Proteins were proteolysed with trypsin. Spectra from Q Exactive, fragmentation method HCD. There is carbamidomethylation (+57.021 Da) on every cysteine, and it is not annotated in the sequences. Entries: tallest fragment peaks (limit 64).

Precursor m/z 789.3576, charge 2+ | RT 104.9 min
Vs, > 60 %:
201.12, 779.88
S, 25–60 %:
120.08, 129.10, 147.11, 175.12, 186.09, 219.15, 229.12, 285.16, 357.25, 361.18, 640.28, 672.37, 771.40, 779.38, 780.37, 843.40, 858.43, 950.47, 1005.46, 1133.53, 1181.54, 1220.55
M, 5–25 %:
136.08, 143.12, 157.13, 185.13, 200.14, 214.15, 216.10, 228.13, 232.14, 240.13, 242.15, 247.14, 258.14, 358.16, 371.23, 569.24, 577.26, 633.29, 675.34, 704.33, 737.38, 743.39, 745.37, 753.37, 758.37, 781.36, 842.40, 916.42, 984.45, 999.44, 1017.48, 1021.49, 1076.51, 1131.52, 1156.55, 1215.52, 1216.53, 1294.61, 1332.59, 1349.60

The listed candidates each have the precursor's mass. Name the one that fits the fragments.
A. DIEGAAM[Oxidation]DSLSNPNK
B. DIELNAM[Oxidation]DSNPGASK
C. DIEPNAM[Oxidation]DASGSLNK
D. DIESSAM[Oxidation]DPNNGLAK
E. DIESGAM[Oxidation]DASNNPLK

Answer: E
b and y ions that find a matching peak: 6 for A, 6 for B, 5 for C, 6 for D and 12 for E.

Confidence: confident, 99%
Interpreted peaks:
147.11  y1
357.25  y3
672.37  y6
743.39  y7
858.43  y8
1005.46  y9
1076.51  y10
1133.53  y11
1220.55  y12
1349.60  y13
229.12  b2
358.16  b3
129.10  y1-H2O
1156.55  y12-CH4SO
1332.59  y13-NH3
201.12  a2
216.10  internal-SGA